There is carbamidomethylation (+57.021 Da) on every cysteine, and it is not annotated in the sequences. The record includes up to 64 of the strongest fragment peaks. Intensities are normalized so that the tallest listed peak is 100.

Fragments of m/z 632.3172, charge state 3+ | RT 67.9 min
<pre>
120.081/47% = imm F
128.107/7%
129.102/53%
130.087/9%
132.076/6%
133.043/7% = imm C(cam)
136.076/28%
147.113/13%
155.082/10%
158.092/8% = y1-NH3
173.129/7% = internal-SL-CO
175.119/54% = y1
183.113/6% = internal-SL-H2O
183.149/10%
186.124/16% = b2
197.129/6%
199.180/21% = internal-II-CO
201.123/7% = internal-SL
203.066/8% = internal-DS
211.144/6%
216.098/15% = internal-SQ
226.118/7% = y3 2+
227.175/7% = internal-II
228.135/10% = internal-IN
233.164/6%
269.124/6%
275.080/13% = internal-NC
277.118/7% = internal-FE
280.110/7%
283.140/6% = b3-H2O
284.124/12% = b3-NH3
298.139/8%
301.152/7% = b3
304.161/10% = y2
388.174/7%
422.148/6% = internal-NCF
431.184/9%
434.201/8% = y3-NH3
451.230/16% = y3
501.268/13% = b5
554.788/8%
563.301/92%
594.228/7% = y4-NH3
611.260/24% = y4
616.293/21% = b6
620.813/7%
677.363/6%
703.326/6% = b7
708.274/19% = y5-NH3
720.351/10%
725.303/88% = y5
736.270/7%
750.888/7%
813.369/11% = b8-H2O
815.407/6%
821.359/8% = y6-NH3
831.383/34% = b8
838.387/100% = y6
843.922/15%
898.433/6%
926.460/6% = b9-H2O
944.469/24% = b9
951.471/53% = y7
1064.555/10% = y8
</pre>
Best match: GKDSLDSQIIINCFER (prob. 99%)
Modifications: only the fixed ones; Calculated monoisotopic mass: 1893.9255 Da; Error: +2.3 ppm; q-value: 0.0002; Observed mass: 1893.930 Da

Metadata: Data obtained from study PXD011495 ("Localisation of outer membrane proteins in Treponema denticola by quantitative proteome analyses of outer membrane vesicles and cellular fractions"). Species of origin: Treponema denticola ATCC 35405. Label-free proteomics of Treponema denticola outer membrane vesicles and cellular fractions to localise outer membrane proteins and lipoproteins. Whole cell samples are compared with other fractions across replicates. Protein cleavage by trypsin. The instrument was Q Exactive.